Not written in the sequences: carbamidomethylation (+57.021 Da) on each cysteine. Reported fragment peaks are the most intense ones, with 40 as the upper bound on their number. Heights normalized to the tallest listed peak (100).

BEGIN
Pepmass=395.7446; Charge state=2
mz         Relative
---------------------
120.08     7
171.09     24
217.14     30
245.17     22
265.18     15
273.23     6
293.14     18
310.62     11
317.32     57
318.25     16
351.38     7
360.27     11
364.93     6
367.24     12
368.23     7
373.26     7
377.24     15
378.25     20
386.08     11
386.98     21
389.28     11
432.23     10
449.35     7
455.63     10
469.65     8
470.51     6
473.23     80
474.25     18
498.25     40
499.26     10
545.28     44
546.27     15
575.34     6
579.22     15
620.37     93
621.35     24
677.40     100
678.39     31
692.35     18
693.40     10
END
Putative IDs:
  IGFLNVK (99%)
Mods: none
Chemical formula: C38H63N9O9
Error: -0.3 ppm
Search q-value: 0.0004
Interpreted peaks: imm F = 120.08, b(2) = 171.09, y(5) 2+ = 310.62, y(3) = 360.27, precursor-H2O 2+ = 386.98, y(4) = 473.23, y(4) 13C = 474.25, b(5) = 545.28, b(5) 13C = 546.27, y(5) = 620.37, y(5) 13C = 621.35, y(6) = 677.40, y(6) 13C = 678.39

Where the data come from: This sample is of Magallana gigas origin. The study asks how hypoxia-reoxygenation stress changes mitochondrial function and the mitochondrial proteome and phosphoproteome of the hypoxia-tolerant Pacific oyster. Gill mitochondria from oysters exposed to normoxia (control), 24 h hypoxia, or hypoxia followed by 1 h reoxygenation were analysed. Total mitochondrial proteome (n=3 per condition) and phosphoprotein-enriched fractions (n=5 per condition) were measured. Experimental condition: material: gill mitochondria; extract: phosphoprotein-enriched mitochondrial proteins. Digestion: trypsin. The fragment scans are low resolution (about ±0.5 m/z).